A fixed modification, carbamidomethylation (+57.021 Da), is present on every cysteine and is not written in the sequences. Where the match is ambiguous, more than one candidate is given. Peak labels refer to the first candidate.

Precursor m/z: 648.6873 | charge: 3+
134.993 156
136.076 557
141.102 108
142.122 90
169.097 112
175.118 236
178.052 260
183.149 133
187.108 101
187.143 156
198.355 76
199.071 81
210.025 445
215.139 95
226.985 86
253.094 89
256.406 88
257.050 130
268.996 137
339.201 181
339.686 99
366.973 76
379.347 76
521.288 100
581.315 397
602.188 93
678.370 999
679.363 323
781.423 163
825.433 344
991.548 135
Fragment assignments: 175.118: y1 +R | 581.315: y5 | 678.370: y6 +P | 339.686: y6++ | 825.433: y7 +F | 781.423: b6 | 991.548: b8 +PL | 141.102: int PA-CO | 169.097: int PA | 339.201: int PLQ | 136.076: Y immonium
Possible sequences:
1. YNKLVYPLQFPPATHR (prob. 0.90)
Mods: none; Molecular formula: C93H138N24O22; Calculated mass: 1943.0418 Da; Precursor error: -0.9 ppm; Intensity explained: 54%; Bond coverage: 6 of 15; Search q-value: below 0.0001; Protein match: Mitochondrial small ribosomal subunit Rsm22 (LtaPh_2403200, A0A640KIN5); Organism: Leishmania tarentolae; Observed mass: 1943.040 Da

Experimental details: Organisms in this study: Leishmania tarentolae and Trypanosoma cruzi cruzi. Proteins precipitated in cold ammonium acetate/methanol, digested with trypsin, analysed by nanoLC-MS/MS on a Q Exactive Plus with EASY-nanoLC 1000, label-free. Enzyme: trypsin. The experiment used HCD for fragmentation.